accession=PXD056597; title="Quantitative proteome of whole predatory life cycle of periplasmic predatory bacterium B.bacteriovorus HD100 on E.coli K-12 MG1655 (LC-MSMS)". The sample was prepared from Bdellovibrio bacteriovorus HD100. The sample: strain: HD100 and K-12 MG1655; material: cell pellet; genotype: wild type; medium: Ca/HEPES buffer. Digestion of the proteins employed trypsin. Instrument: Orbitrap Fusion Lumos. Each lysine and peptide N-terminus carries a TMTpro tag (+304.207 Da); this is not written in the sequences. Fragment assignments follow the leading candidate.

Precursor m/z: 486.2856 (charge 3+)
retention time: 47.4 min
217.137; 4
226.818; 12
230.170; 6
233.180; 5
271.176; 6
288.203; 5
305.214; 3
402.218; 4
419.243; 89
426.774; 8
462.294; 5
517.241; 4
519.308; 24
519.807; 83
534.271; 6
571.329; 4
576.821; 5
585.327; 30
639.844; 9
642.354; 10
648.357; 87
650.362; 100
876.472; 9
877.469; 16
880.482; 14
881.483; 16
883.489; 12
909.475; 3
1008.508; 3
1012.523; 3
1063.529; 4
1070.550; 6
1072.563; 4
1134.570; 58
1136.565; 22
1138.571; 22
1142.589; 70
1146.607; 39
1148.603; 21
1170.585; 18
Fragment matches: 288.203 -> y2 +LR, 419.243 -> y3 +M, 534.271 -> y4 +D, 519.308 -> y6²⁺ +KA, 426.774 -> b2²⁺ +DK, 462.294 -> b3²⁺ +A, 519.807 -> b4²⁺ +D, 585.327 -> b5²⁺ +M, 271.176 -> y2-NH3, 402.218 -> y3-NH3, 517.241 -> y4-NH3, 305.214 -> tag ion
Shortlist:
#1 DKADMLR - confident, 99%
Monoisotopic mass: 1455.8365 Da
Error: -1.0 ppm
Share of listed intensity explained: 31%
Protein match: Small ribosomal subunit protein bS1 (rpsA, Q6MP05)